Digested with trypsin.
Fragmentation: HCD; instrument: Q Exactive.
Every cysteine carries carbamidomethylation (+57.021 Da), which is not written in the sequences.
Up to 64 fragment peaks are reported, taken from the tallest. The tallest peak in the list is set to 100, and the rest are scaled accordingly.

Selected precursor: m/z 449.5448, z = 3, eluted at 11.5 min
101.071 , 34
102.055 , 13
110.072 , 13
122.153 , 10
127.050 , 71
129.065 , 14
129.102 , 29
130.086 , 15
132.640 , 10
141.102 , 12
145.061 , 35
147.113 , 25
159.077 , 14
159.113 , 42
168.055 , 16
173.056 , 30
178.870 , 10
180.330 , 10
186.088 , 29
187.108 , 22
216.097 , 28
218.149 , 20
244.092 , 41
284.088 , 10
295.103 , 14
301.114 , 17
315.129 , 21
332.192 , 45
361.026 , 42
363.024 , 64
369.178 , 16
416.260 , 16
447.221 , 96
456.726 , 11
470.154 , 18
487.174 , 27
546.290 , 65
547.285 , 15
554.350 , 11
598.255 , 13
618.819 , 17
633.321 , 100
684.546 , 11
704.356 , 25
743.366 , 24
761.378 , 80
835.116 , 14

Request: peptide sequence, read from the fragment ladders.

The 3+ precursor ion, m/z 449.5448, has neutral mass 1345.613 Da.

y fragments, read from the C-terminus, starting with one water and one proton (19.018):
y1 147.113: +128.095 = K
y2 218.149: +71.036 = A
y3 332.192: +114.043 = N
y4 447.221: +115.029 = D
y5 546.290: +99.069 = V
y6 633.321: +87.031 = S
y7 704.356: +71.035 = A
y8 761.378: +57.022 = G
From: last y ion; to: whole peptide (MH+); difference: 585.24 = unidentified residues

Starting from a proton (1.007), the b series reads from the N-terminus:
b2 173.056: +172.049 = a gap that fits D + G (order open)
b3 244.092: +71.036 = A
b5 487.174: +243.082 = a gap that fits D + Q, or E + N, or G + W (order open)

Given the precursor mass, the b ion at 487.174 and the y ion at 761.378 break bonds that are 99.08 apart: V

These steps get as far as (172.049 Da)A(243.082 Da)VGASVDNAK, leaving the gaps open.

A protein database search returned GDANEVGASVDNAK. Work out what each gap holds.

- GD: calculated 172.048, observed 172.049
- NE: calculated 243.086, observed 243.082
Its calculated mass is 1345.611 Da, and the precursor gives 1345.613.

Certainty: 99%
Fragment ions:
  101.071 int GA-28
  102.055 immonium E
  129.065 int GA
  129.102 y(1)-18
  130.086 y(1)-17
  145.061 a(2)
  147.113 y(1)
  159.077 int AS
  159.113 int SV-28
  173.056 b(2)
  186.088 int AN
  187.108 int SV
  216.097 a(3)
  218.149 y(2)
  244.092 b(3)
  301.114 int DAN
  315.129 int ANE
  332.192 y(3)
  447.221 y(4)
  470.154 b(5)-17
  487.174 b(5)
  546.290 y(5)
  633.321 y(6)
  704.356 y(7)
  743.366 y(8)-18
  761.378 y(8)